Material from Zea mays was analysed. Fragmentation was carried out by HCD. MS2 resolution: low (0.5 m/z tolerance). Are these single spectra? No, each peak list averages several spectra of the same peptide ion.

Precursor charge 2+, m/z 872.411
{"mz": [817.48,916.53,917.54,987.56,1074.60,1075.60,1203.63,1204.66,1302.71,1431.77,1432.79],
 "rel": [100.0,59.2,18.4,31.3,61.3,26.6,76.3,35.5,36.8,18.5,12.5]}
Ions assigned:
* 817.48 = y9
* 916.53 = y10 +V
* 987.56 = y11 +A
* 1074.60 = y12 +S
* 1203.63 = y13 +E
* 1302.71 = y14 +V
* 1431.77 = y15 +E
* 917.54 = y10+i
* 1075.60 = y12+i
* 1204.66 = y13+i
* 1432.79 = y15+i
What it could be: {"SPQEVESAVGAAAADDAR": "90%"}
Calculated mass: 1742.8071 Da | Matched intensity: 100% | Backbone bonds with an ion: 7 of 17 | Order not shown by the fragments: S1-Q3, G10-R18